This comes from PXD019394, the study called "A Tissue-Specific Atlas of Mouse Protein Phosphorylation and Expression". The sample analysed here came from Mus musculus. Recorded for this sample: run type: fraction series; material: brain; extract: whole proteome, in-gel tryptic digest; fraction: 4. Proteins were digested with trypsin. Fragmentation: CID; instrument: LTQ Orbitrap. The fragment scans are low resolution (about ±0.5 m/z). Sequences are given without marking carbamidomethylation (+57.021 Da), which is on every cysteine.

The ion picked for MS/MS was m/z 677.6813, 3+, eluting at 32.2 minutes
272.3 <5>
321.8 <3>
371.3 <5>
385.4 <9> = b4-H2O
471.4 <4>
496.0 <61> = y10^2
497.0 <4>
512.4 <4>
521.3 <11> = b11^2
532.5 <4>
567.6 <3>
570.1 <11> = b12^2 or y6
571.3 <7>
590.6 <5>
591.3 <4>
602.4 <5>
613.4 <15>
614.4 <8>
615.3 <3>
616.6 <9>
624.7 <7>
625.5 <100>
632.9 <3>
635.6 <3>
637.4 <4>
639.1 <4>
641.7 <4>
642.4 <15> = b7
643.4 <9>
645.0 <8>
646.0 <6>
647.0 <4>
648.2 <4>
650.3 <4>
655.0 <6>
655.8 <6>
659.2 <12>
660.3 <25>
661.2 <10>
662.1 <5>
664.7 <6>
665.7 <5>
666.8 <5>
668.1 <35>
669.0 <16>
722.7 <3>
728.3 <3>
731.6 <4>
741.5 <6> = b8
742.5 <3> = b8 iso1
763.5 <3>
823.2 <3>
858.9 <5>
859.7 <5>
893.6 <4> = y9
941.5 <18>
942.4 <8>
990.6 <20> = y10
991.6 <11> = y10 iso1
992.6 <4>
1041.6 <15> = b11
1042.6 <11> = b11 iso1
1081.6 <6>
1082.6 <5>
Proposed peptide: HAPPPAAVN[+0.9840]GQPPPEPSAPAK
Confidence in the match: leaning, 80%
Other candidates: HAPPPAAVNGQ[+0.9840]PPPEPSAPAK [doubtful, 10%]
The fragments leave the site open.
Source protein: La-related protein 1 (Larp1, Q6ZQ58)
Taxon: Mus musculus